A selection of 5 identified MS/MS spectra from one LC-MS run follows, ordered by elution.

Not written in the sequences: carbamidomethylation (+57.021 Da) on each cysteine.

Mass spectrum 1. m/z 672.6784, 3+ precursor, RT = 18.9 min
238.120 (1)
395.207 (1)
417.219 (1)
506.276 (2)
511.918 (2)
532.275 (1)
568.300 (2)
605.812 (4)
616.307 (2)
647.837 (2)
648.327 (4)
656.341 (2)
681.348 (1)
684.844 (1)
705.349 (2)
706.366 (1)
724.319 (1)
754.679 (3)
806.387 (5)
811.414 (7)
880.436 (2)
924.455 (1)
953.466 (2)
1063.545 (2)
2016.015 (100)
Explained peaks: {"y6": 648.33, "y7": 705.35, "y8": 806.39, "y9": 953.47, "y16(2+)": 811.41, "b4": 395.21, "b11": 1063.55, "b11(2+)": 532.28, "b12(2+)": 605.81, "b13(2+)": 656.34, "b14(2+)": 684.84, "prec": 2016.02}
Assignment: VASHPGVDKTAFTGSTEVGR
Probability correct: 90%

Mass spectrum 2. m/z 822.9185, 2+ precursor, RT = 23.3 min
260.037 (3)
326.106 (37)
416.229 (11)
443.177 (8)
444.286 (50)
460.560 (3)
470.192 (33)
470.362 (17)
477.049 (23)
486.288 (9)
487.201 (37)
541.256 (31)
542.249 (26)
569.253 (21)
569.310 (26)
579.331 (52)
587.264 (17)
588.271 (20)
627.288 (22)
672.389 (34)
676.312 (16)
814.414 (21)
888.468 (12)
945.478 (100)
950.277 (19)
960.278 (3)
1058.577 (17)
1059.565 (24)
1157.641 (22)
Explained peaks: {"y4": 444.29, "y7": 888.47, "y8": 945.48, "y9": 1058.58, "y10": 1157.64, "y10(2+)": 579.33, "y12(2+)": 672.39, "b6": 587.26, "b5-H2O": 470.19, "b6-H2O": 569.25, "prec-NH3(2+)": 814.41, "int QCRP": 542.25}
Assignment: EGDSVVIGQCRPLSK
Probability correct: 90%

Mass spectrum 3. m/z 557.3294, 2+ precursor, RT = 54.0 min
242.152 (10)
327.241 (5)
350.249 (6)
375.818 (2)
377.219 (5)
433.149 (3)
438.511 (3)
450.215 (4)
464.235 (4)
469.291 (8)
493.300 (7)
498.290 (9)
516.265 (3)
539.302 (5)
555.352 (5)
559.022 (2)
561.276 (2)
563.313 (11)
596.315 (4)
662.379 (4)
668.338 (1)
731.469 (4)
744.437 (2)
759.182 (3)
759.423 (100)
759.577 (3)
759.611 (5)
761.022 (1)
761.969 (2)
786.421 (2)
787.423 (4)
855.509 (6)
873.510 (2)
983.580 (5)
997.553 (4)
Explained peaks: {"y4": 450.22, "y5": 563.31, "y6": 662.38, "y7": 759.42, "y9(2+)": 493.30, "b3": 242.15}
Assignment: GALLPVLSTDK
Probability correct: 99%

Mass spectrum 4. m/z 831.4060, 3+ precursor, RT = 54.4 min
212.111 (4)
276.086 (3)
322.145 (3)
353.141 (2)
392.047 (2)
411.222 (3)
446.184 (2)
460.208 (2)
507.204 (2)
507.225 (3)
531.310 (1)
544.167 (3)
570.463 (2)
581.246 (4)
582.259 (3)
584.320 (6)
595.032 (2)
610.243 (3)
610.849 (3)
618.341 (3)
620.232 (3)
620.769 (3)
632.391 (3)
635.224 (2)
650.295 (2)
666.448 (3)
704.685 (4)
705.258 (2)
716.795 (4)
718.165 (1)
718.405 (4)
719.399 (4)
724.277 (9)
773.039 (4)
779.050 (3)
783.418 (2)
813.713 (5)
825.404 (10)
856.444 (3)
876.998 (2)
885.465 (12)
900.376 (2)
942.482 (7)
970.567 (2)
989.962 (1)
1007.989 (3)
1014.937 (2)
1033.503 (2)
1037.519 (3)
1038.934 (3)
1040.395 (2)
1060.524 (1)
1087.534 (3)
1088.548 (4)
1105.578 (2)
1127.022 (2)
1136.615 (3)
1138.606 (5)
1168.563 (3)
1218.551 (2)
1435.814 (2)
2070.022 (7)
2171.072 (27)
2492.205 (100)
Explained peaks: {"y5": 531.31, "y11": 1136.62, "y12(2+)": 618.34, "y14": 1435.81, "y14(2+)": 718.41, "y16(2+)": 856.44, "y18(2+)": 942.48, "y20": 2070.02, "y21": 2171.07, "b3": 322.15, "b7": 724.28, "y8-NH3(2+)": 411.22, "prec-H2O(3+)": 825.40, "prec": 2492.21}
Assignment: TGYTGEDGFEISVPNSHAVALAEK
Probability correct: 90%

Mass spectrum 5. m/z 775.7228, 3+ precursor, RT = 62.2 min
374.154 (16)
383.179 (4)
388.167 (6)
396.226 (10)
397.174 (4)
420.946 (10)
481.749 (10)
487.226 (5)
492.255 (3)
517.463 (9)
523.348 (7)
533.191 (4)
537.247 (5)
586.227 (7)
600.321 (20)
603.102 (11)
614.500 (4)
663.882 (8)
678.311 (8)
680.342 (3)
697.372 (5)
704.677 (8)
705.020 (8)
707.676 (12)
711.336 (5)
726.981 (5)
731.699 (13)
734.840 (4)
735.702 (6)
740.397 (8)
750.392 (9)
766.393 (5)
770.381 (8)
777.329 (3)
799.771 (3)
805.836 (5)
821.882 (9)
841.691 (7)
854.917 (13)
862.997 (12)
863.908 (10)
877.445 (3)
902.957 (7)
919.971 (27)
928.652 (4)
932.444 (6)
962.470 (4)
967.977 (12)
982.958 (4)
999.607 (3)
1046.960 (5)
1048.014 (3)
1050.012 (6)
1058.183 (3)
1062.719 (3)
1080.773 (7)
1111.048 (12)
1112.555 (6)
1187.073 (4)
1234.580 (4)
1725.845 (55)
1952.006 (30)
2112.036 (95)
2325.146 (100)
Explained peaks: {"y5": 537.25, "y10": 962.47, "y10(2+)": 481.75, "y13": 1234.58, "y18": 1725.85, "y19(2+)": 919.97, "y20": 1952.01, "y21": 2112.04, "b3": 374.15, "b4": 487.23, "b5": 600.32, "b6": 697.37, "b15(2+)": 766.39, "y18-NH3(2+)": 854.92, "y20-NH3(2+)": 967.98, "y21-NH3(2+)": 1048.01, "b6-NH3": 680.34, "prec": 2325.15, "int PVSAH": 492.26}
Assignment: NVCIIPVSAHGTNPASAVMAGMK
Probability correct: 90%

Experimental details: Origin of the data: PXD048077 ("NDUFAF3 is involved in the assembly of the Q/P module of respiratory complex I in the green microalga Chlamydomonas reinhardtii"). Derived from Chlamydomonas reinhardtii. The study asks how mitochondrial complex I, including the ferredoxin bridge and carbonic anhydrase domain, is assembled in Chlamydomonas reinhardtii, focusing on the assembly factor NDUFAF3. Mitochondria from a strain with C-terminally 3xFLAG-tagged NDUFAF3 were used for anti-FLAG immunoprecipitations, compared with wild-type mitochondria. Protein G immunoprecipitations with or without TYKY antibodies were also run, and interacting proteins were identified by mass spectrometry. Recorded for this sample: material: purified mitochondria; extract: immunoprecipitation eluate. Cleaved with trypsin. Run on Q Exactive.